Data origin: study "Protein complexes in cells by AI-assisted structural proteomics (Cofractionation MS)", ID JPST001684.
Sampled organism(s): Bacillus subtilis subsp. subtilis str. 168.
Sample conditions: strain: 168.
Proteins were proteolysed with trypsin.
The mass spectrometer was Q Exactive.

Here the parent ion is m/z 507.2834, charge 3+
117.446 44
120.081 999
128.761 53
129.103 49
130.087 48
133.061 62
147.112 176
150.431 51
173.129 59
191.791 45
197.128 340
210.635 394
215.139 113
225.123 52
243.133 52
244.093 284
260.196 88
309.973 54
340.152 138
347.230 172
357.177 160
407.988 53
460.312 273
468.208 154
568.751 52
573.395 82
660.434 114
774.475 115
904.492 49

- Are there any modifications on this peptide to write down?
  Negative.

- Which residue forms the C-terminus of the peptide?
  That is lysine (K).

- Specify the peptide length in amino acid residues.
  Length: 13 residues.

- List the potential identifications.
  ELDQLFNSILSLK (0.99)

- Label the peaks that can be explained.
  120.08 -> F immonium; 129.10 -> y1-H2O; 130.09 -> y1-NH3; 147.11 -> y1; 215.14 -> a2; 225.12 -> b2-H2O; 243.13 -> b2; 244.09 -> internal DQ; 260.20 -> y2; 340.15 -> b3-H2O; 347.23 -> y3; 357.18 -> internal LDQ; 460.31 -> y4; 468.21 -> b4-H2O; 573.40 -> y5; 660.43 -> y6; 774.48 -> y7

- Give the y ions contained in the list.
  y1, y2, y3, y4, y5, y6 and y7.

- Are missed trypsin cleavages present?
  No missed sites.